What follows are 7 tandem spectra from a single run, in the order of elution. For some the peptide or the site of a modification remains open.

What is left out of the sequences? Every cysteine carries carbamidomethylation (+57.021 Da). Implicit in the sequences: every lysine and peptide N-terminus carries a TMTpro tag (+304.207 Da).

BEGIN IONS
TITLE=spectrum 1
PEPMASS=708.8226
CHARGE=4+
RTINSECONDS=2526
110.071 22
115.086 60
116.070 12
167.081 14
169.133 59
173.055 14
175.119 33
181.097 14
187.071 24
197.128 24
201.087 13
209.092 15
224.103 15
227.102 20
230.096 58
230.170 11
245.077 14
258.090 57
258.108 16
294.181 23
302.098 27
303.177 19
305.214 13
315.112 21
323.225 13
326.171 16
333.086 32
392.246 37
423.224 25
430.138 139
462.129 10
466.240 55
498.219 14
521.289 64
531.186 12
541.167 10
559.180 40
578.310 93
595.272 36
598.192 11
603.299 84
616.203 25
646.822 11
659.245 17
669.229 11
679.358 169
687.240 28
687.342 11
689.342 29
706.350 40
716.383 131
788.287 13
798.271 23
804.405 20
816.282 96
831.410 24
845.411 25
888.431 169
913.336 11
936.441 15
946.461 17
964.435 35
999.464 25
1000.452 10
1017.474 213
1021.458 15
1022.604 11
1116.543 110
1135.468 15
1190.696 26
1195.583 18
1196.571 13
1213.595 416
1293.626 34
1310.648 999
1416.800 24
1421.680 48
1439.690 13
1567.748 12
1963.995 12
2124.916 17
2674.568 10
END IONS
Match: SEGEPCGDEGAEPPVEGDIHYQR
Estimated confidence: firm, 99%
Other possibilities: n/a
Modified residues: only the fixed ones
Precursor mass error: -0.6 ppm
Matched peaks: 175.119: y1, 303.177: y2, 466.240: y3, 603.299: y4, 716.383: y5, 831.410: y6, 888.431: y7, 1017.474: y8, 1116.543: y9, 1213.595: y10, 1310.648: y11, 1439.690: y12, 1567.748: y14, 392.246: b1, 521.289: b2, 578.310: b3, 804.405: b5, 964.435: b6, 1021.458: b7, 999.464: y8-H2O, 1000.452: y8-NH3, 1195.583: y10-H2O, 1196.571: y10-NH3, 1293.626: y11-NH3, 646.822: y11-H2O++, 1421.680: y12-H2O, 689.342: b4-H2O, 936.441: a6, 169.133: PV-CO internal, 173.055: GD internal, 187.071: EG internal, 197.128: PV internal, 201.087: AE internal, 209.092: EP-H2O internal, 227.102: EP internal, 230.096: PC-CO internal, 245.077: DE internal, 258.090: PC internal, 258.108: EGA internal, 294.181: PPV internal, 302.098: GDE internal, 315.112: PCG internal, 326.171: PVE internal, 333.086: CGD internal, 423.224: EPPV internal, 430.138: PCGD internal, 462.129: CGDE internal, 498.219: PVEGD internal, 559.180: PCGDE internal, 595.272: PPVEGD internal, 616.203: PCGDEG internal, 110.071: imm(H), 305.214: tag ion

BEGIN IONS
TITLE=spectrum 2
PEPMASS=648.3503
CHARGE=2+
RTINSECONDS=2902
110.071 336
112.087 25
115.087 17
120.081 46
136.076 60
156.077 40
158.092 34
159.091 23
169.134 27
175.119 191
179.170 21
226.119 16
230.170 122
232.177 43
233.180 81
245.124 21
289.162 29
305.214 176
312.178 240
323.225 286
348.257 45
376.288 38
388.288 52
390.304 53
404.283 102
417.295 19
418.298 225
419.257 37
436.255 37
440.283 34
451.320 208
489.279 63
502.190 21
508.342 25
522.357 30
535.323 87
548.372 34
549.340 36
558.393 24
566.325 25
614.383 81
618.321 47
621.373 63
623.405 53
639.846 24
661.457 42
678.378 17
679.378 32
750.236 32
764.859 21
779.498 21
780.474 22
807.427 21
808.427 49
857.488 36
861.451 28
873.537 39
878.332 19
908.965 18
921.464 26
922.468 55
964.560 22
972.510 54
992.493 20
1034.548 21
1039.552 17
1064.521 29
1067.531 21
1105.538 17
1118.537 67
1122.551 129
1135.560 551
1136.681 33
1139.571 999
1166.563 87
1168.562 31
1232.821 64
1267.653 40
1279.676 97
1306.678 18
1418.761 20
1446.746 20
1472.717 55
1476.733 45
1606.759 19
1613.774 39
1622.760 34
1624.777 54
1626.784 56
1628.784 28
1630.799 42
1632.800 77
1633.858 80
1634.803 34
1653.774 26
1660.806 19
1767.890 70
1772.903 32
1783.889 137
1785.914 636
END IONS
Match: MLEENLSR
Estimated confidence: good, 90%
Other possibilities: n/a
Modified residues: only the fixed ones
Precursor mass error: -1.2 ppm
Matched peaks: 175.119: y1, 489.279: y4, 618.321: y5, 436.255: b1, 549.340: b2, 678.378: b3, 807.427: b4, 921.464: b5, 1034.548: b6, 158.092: y1-NH3, 245.124: y2-NH3, 112.087: imm(R-NH3), 305.214: tag ion

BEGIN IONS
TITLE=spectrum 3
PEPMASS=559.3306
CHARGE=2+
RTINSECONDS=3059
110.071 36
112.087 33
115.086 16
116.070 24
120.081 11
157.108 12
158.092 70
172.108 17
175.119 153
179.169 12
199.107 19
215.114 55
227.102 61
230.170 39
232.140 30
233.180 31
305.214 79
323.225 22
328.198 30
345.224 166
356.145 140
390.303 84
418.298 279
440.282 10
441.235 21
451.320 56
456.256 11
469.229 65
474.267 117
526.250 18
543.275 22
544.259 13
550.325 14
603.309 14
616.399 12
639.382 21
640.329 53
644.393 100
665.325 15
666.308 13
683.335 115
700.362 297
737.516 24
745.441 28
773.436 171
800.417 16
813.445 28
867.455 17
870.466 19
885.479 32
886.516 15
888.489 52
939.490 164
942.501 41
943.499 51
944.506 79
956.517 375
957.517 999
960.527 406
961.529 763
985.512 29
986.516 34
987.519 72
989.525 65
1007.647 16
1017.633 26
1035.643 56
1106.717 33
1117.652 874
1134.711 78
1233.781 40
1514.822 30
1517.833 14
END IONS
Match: LPEELGR
Estimated confidence: fair, 75%
Other possibilities: IPEELGR - speculative, 20%
Matched peaks for the leading candidate: 175.119: y1, 232.140: y2, 345.224: y3, 474.267: y4, 603.309: y5, 700.362: y6, 418.298: b1, 644.393: b3, 773.436: b4, 886.516: b5, 157.108: y1-H2O, 158.092: y1-NH3, 215.114: y2-NH3, 328.198: y3-NH3, 456.256: y4-H2O, 683.335: y6-NH3, 390.303: a1, 616.399: a3, 745.441: a4, 550.325: prec-H2O++, 1117.652: prec, 356.145: PEE internal, 469.229: PEEL internal, 526.250: PEELG internal, 112.087: imm(R-NH3), 305.214: tag ion

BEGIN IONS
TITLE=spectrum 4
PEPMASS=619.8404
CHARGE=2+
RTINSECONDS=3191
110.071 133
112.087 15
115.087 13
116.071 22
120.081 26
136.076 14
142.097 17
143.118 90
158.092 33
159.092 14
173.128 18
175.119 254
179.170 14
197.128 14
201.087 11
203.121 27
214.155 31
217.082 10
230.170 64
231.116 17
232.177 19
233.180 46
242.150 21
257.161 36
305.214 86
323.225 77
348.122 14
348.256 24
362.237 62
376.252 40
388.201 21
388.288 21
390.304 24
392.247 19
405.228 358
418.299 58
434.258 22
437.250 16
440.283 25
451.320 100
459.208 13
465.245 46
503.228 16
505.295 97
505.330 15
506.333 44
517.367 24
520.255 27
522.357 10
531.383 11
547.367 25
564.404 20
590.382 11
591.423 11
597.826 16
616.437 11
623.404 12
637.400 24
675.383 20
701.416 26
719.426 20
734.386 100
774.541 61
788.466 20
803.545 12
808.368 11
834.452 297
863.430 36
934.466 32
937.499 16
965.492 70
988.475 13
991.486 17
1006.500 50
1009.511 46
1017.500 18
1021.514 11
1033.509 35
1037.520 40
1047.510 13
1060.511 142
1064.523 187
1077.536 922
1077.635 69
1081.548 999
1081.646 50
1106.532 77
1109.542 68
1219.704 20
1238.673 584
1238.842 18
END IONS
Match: AEITDMVR
Estimated confidence: firm, 99%
Other possibilities: n/a
Modified residues: only the fixed ones
Precursor mass error: +0.1 ppm
Matched peaks: 175.119: y1, 405.228: y3, 520.255: y4, 734.386: y6, 863.430: y7, 376.252: b1, 505.295: b2, 719.426: b4, 834.452: b5, 965.492: b6, 158.092: y1-NH3, 257.161: y2-NH3, 388.201: y3-NH3, 503.228: y4-NH3, 701.416: b4-H2O, 348.256: a1, 590.382: a3, 937.499: a6, 1238.673: prec, 348.122: TDM internal, 459.208: EITD internal, 112.087: imm(R-NH3), 305.214: tag ion

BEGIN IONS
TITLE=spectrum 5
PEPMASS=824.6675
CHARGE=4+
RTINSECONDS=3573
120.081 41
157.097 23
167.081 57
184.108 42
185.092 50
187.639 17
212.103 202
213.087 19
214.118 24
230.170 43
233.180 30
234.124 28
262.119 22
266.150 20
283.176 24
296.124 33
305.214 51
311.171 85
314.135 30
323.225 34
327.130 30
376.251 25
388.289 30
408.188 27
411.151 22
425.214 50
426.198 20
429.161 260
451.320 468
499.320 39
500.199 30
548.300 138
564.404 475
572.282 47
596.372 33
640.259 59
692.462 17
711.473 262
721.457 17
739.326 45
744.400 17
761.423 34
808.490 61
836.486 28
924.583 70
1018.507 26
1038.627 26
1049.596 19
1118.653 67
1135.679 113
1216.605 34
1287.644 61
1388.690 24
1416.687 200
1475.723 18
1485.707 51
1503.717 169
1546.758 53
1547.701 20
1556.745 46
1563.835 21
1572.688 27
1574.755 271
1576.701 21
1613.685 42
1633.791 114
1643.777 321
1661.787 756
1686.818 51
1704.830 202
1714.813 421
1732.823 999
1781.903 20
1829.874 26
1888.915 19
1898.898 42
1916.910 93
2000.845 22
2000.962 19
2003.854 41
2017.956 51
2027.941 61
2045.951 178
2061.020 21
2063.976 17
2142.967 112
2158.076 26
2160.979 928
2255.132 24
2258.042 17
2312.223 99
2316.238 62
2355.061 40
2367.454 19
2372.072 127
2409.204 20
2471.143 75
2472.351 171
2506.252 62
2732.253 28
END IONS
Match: AGDGRPCPTAESASAPSEDPNVNFLK
Estimated confidence: firm, 99%
Other possibilities: n/a
Modified residues: only the fixed ones
Precursor mass error: -0.8 ppm
Matched peaks: 451.320: y1, 564.404: y2, 711.473: y3, 924.583: y5, 1038.627: y6, 1135.679: y7, 1563.835: y11, 376.251: b1, 548.300: b3, 761.423: b5, 1018.507: b7, 1216.605: b9, 1287.644: b10, 1416.687: b11, 1503.717: b12, 1574.755: b13, 1661.787: b14, 1732.823: b15, 1829.874: b16, 1916.910: b17, 2045.951: b18, 2160.979: b19, 2258.042: b20, 2372.072: b21, 2471.143: b22, 2732.253: b24, 808.490: y4-NH3, 1118.653: y7-NH3, 744.400: b5-NH3, 1485.707: b12-H2O, 1556.745: b13-H2O, 1643.777: b14-H2O, 1714.813: b15-H2O, 1898.898: b17-H2O, 2027.941: b18-H2O, 2142.967: b19-H2O, 2355.061: b21-NH3, 1388.690: a11, 1475.723: a12, 1546.758: a13, 1633.791: a14, 1704.830: a15, 1888.915: a17, 2017.956: a18, 157.097: PS-CO internal, 167.081: PS-H2O internal, 184.108: PN-CO internal, 185.092: PS internal, 212.103: PN internal, 213.087: DP internal, 214.118: NV internal, 234.124: NF-CO internal, 262.119: NF internal, 296.124: PSE-H2O internal, 311.171: PNV internal, 314.135: PSE internal, 327.130: DPN internal, 425.214: PNVN internal, 426.198: DPNV internal, 429.161: PSED internal, 572.282: PNVNF internal, 640.259: PSEDPN internal, 120.081: imm(F), 305.214: tag ion

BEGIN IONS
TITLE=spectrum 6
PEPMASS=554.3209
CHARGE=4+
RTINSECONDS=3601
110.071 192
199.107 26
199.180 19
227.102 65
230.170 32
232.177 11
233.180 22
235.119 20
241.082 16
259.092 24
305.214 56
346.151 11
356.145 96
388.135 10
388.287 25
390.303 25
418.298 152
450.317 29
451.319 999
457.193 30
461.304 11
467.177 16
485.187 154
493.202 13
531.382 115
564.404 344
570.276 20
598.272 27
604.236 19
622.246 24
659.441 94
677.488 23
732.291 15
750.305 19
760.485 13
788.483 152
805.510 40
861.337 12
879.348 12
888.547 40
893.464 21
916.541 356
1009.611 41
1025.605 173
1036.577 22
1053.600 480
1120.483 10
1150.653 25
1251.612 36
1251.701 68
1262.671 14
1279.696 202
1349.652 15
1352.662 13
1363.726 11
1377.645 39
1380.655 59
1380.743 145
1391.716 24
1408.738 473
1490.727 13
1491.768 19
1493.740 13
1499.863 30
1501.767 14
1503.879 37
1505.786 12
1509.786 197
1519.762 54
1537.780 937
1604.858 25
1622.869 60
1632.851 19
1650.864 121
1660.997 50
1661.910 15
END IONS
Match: LIQEQHPEEELIK
Estimated confidence: firm, 99%
Other possibilities: n/a
Modified residues: only the fixed ones
Precursor mass error: -0.4 ppm
Matched peaks: 451.319: y1, 564.404: y2, 677.488: y3, 418.298: b1, 531.382: b2, 659.441: b3, 788.483: b4, 916.541: b5, 1053.600: b6, 1150.653: b7, 1279.696: b8, 1408.738: b9, 1537.780: b10, 1650.864: b11, 1036.577: b6-NH3, 1262.671: b8-NH3, 1391.716: b9-NH3, 1519.762: b10-H2O, 1632.851: b11-H2O, 390.303: a1, 760.485: a4, 888.547: a5, 1025.605: a6, 1251.701: a8, 1380.743: a9, 1509.786: a10, 1622.869: a11, 199.107: PE-CO internal, 227.102: PE internal, 235.119: HP internal, 241.082: EE-H2O internal, 259.092: EE internal, 356.145: PEE internal, 388.135: EEE internal, 485.187: PEEE internal, 493.202: HPEE internal, 598.272: PEEEL internal, 110.071: imm(H), 305.214: tag ion

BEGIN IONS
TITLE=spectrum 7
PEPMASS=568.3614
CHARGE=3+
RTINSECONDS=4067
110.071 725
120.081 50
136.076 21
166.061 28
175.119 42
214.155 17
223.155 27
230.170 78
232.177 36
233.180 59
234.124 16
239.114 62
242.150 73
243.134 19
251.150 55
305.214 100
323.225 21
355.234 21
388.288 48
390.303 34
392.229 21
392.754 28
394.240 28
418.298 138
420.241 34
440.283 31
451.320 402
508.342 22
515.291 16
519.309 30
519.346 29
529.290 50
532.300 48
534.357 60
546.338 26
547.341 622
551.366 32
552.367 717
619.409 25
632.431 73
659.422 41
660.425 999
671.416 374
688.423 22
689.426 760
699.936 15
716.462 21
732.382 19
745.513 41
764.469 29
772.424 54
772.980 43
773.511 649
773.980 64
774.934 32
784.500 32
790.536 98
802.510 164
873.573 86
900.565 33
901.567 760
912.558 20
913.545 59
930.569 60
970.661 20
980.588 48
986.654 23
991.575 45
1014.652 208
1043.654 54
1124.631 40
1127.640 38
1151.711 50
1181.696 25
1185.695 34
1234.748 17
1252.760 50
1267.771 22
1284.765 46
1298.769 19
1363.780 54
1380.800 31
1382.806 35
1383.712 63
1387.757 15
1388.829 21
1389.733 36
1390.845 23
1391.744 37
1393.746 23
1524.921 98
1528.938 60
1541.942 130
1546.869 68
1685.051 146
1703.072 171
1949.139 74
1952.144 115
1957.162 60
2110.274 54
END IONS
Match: LEILQIHTK
Estimated confidence: firm, 99%
Other possibilities: n/a
Modified residues: only the fixed ones
Precursor mass error: -0.9 ppm
Matched peaks: 451.320: y1, 552.367: y2, 689.426: y3, 802.510: y4, 930.569: y5, 1043.654: y6, 418.298: b1, 547.341: b2, 660.425: b3, 773.511: b4, 901.567: b5, 1014.652: b6, 1151.711: b7, 1252.760: b8, 534.357: y2-H2O, 671.416: y3-H2O, 784.500: y4-H2O, 392.754: y4-H2O++, 912.558: y5-H2O, 913.545: y5-NH3, 1267.771: y8-H2O, 1234.748: b8-H2O, 390.303: a1, 519.346: a2, 632.431: a3, 745.513: a4, 873.573: a5, 986.654: a6, 1703.072: prec, 214.155: LQ-CO internal, 223.155: IH-CO internal, 239.114: HT internal, 242.150: LQ internal, 243.134: EI internal, 251.150: IH internal, 355.234: ILQ internal, 110.071: imm(H), 305.214: tag ion

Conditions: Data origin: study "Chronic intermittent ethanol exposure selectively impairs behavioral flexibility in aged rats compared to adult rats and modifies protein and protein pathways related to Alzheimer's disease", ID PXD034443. The material is from Rattus norvegicus. Experimental condition: material: hippocampus; time: aged (70 weeks old at start); tmt mix: ethanol gavage and water gavage rats; fraction: 19. Digested with trypsin. Data acquired on Q Exactive HF.